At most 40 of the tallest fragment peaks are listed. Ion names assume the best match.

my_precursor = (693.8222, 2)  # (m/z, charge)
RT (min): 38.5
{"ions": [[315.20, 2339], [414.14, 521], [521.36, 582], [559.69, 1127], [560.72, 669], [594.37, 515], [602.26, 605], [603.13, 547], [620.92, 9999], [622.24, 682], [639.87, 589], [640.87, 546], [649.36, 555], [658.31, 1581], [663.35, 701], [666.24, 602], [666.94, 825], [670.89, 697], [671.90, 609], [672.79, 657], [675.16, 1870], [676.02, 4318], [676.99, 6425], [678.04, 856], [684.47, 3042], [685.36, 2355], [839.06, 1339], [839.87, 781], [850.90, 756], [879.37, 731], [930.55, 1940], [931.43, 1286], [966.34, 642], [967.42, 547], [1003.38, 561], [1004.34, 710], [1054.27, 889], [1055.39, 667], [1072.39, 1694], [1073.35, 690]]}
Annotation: y3 at 315.20; y4 at 414.14; y8 at 879.37; y9 at 966.34; b10 at 1072.39; b10-18 at 1054.27; parent-18^2+ at 684.47; b10-18 isotope at 1055.39; b10 isotope at 1073.35
Rank 1: YDAASGC[Carbamidomethyl]FTVPAK 90%
Chemical formula: C61H91N15O20S; Share of listed intensity explained: 20%; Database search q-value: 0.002; Order taken from the database: Y1-A4, G6-T9, P11-K13

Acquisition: Protease used: trypsin. Dissociation method: CID. MS2 resolution: low (0.5 m/z tolerance).